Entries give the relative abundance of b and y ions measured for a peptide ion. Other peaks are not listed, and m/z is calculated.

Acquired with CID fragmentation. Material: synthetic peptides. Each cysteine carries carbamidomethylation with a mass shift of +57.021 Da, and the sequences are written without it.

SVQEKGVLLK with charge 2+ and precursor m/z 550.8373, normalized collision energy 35
187.1077=105 b2,
260.1969=214 y2,
265.1891=10 y5++,
315.1663=117 b3,
329.2365=19 y6++,
364.7005=31 b7++,
373.2809=230 y3,
393.7578=15 y7++,
421.2425=49 b8++,
444.2089=157 b4,
457.7871=449 y8++,
472.3493=144 y4,
477.7846=93 b9++,
507.3213=314 y9++,
529.3708=999 y5,
572.3038=64 b5,
629.3253=58 b6,
657.4658=390 y6,
728.3937=208 b7,
786.5084=446 y7,
841.4778=340 b8,
914.5670=408 y8,
954.5618=521 b9

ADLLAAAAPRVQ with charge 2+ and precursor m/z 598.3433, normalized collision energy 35
187.0713=2 b2,
246.1448=7 y2,
300.1554=50 b3,
356.7086=2 y7++,
392.2272=1 y8++,
402.2459=21 y3,
413.2395=79 b4,
448.7693=7 y9++,
475.7745=17 b10++,
484.2766=206 b5,
499.2987=999 y4,
505.3113=23 y10++,
525.3087=36 b11++,
555.3137=322 b6,
562.8248=1 y11++,
570.3358=538 y5,
626.3508=481 b7,
641.3729=364 y6,
697.3879=819 b8,
712.4100=281 y7,
783.4471=186 y8,
794.4407=12 b9,
896.5312=16 y9,
950.5418=25 b10,
1009.6153=1 y10,
1049.6102=60 b11

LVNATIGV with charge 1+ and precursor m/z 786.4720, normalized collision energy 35
288.1918=5 y3,
327.2027=15 b3,
389.2395=16 y4,
398.2398=54 b4,
460.2766=20 y5,
499.2875=252 b5,
574.3195=61 y6,
612.3715=999 b6,
669.3930=246 b7,
673.3879=4 y7

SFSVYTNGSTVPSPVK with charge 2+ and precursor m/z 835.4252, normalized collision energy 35
235.1077=2 b2,
246.1812=1 y2,
322.1397=12 b3,
343.2340=91 y3,
421.2082=17 b4,
430.2660=26 y4,
436.2478=1 y9++,
493.2693=1 y10++,
527.3188=999 y5,
543.7931=2 y11++,
584.2715=29 b5,
625.3248=26 y12++,
626.3872=130 y6,
674.8590=19 y13++,
685.3192=22 b6,
718.3750=62 y14++,
727.4349=75 y7,
799.3621=28 b7,
814.4669=58 y8,
856.3835=18 b8,
871.4883=160 y9,
943.4156=19 b9,
985.5313=175 y10,
1044.4633=41 b10,
1086.5790=316 y11,
1143.5317=298 b11,
1240.5845=11 b12,
1249.6423=309 y12,
1327.6165=67 b13,
1348.7107=31 y13,
1424.6692=1 b14,
1435.7427=24 y14,
1523.7377=56 b15

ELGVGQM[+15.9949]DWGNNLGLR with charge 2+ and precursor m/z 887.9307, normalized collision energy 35
288.2030=28 y2,
300.1554=15 b3,
345.2245=242 y3,
399.2238=25 b4,
456.2453=8 b5,
458.3085=132 y4,
465.2512=5 y8++,
572.3515=164 y5,
584.3038=20 b6,
596.2824=29 y10++,
660.3117=50 y11++,
686.3944=146 y6,
688.8224=194 y12++,
731.3392=35 b7,
738.3566=242 y13++,
743.4158=739 y7,
766.8674=999 y14++,
823.4094=53 y15++,
846.3662=148 b8,
929.4952=355 y8,
1032.4456=90 b9,
1044.5221=320 y9,
1089.4669=23 b10,
1191.5575=292 y10,
1203.5099=27 b11,
1317.5529=22 b12,
1319.6161=63 y11,
1376.6376=384 y12,
1430.6368=58 b13,
1475.7059=4 y13,
1487.6583=8 b14,
1532.7274=14 y14,
1600.7424=39 b15,
1645.8115=1 y15

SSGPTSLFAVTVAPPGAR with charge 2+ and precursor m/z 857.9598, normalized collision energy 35
246.1561=1 y2,
303.1775=5 y3,
400.2303=23 y4,
430.1932=6 b5,
434.2560=4 y9++,
497.2831=999 y5,
517.2253=4 b6,
543.3087=1 y11++,
568.3202=303 y6,
630.3093=11 b7,
667.3886=51 y7,
742.4170=19 y15++,
768.4363=172 y8,
770.9277=5 y16++,
777.3777=22 b8,
814.4437=7 y17++,
848.4149=85 b9,
867.5047=55 y9,
938.5418=54 y10,
947.4833=82 b10,
1048.5310=16 b11,
1085.6102=80 y11,
1147.5994=67 b12,
1198.6942=16 y12,
1218.6365=463 b13,
1285.7263=5 y13,
1315.6892=3 b14,
1386.7739=2 y14,
1412.7421=2 b15,
1540.8005=14 b17,
1540.8481=14 y16

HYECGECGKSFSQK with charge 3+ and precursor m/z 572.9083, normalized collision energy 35
255.1396=6 y4++,
275.1714=21 y2,
295.6050=6 b4++,
298.6556=9 y5++,
301.1295=267 b2,
324.1158=9 b5++,
362.2034=66 y3,
388.6371=30 b6++,
391.2138=29 y7++,
430.1721=67 b3,
471.2291=358 y8++,
497.1631=18 b8++,
509.2718=118 y4,
535.7504=51 y9++,
561.2106=321 b9++,
564.2611=633 y10++,
590.2028=90 b4,
596.3038=274 y5,
604.7266=29 b10++,
644.2764=244 y11++,
647.2242=90 b5,
678.2608=80 b11++,
708.7977=671 y12++,
721.7768=66 b12++,
724.3988=55 y6,
776.2668=356 b6,
781.4203=214 y7,
785.8061=197 b13++,
790.3294=999 y13++,
936.2975=89 b7,
941.4509=75 y8,
993.3189=81 b8,
1070.4935=6 y9,
1121.4139=19 b9,
1127.5150=18 y10,
1208.4459=2 b10,
1287.5457=5 y11,
1355.5143=3 b11,
1416.5883=4 y12

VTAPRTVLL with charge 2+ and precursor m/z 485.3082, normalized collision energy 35
132.1019=1 y1,
201.1234=292 b2,
245.1860=303 y2,
263.1608=1 b5++,
272.1605=31 b3,
301.2052=1 y5++,
313.6847=3 b6++,
344.2544=8 y3,
349.7316=62 y6++,
363.2189=92 b7++,
369.2133=24 b4,
385.2502=379 y7++,
419.7609=755 b8++,
435.7740=99 y8++,
445.3021=14 y4,
525.3143=43 b5,
601.4032=17 y5,
626.3621=46 b6,
698.4559=851 y6,
725.4304=553 b7,
769.4930=999 y7,
838.5145=618 b8,
870.5407=106 y8

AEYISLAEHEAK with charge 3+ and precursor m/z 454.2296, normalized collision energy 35
147.1128=1 y1,
174.0999=375 y3++,
201.0870=22 b2,
242.6293=10 y4++,
342.6692=31 y6++,
507.7482=9 b9++,
580.8010=999 y10++,
607.7880=9 b11++,
613.2940=44 y5,
677.3505=22 b6,
684.3311=69 y6,
748.3876=6 b7,
797.4152=21 y7,
877.4302=1 b8,
884.4472=118 y8,
997.5313=2 y9,
1014.4891=13 b9,
1143.5317=1 b10

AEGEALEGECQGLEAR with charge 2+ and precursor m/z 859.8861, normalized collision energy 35
246.1561=27 y2,
258.1085=23 b3,
375.1987=140 y3,
387.1510=35 b4,
458.1881=33 b5,
488.2827=37 y4,
510.2324=5 y9++,
545.3042=208 y5,
571.2722=95 b6,
574.7537=6 y10++,
631.2957=16 y11++,
666.8143=24 y12++,
673.3628=108 y6,
700.3148=179 b7,
731.3356=12 y13++,
757.3363=41 b8,
759.8463=145 y14++,
824.3676=14 y15++,
833.3934=314 y7,
886.3788=85 b9,
962.4360=124 y8,
1019.4575=999 y9,
1046.4095=45 b10,
1148.5001=616 y10,
1174.4681=104 b11,
1231.4895=33 b12,
1261.5841=250 y11,
1332.6212=135 y12,
1344.5736=146 b13,
1461.6638=2 y13,
1473.6162=94 b14,
1518.6853=12 y14,
1544.6533=55 b15

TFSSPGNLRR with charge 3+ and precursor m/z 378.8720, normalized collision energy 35
166.1137=1 y2++,
175.1190=6 y1,
249.1234=233 b2,
308.1879=4 y5++,
331.2201=4 y2,
336.1554=10 b3,
356.7143=39 y6++,
400.2303=57 y7++,
443.7463=999 y8++,
444.3041=647 y3,
480.7485=2 b9++,
517.2805=43 y9++,
520.2402=1 b5,
558.3470=1 y4,
615.3685=1 y5,
712.4213=1 y6

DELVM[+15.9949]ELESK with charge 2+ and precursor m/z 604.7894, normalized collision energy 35
234.1448=224 y2,
245.0768=453 b2,
303.1607=5 y5++,
358.1609=579 b3,
363.1874=270 y3,
426.2126=38 y7++,
457.2293=372 b4,
476.2715=166 y4,
482.7546=480 y8++,
547.2759=54 y9++,
733.3073=273 b6,
752.3495=999 y6,
846.3914=302 b7,
851.4179=739 y7,
964.5020=519 y8,
975.4340=260 b8,
1062.4659=94 b9

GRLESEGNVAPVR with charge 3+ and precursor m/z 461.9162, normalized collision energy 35
175.1190=8 y1,
186.1237=60 y3++,
214.1299=18 b2,
221.6423=50 y4++,
228.6319=1 b4++,
271.1765=57 y5++,
272.1479=6 b5++,
274.1874=15 y2,
327.2139=14 b3,
328.1979=37 y6++,
336.6692=12 b6++,
356.7086=32 y7++,
365.1799=20 b7++,
371.2401=589 y3,
421.2299=6 y8++,
422.2014=132 b8++,
442.2773=999 y4,
456.2565=121 b4,
471.7356=409 b9++,
507.2542=282 b10++,
529.2673=1 y10++,
541.3456=120 y5,
543.2885=23 b5,
585.8093=3 y11++,
605.3148=7 b12++,
655.3886=15 y6,
663.8599=1 y12++,
672.3311=54 b6,
712.4100=20 y7,
729.3526=40 b7,
843.3955=92 b8,
942.4639=22 b9,
1013.5010=6 b10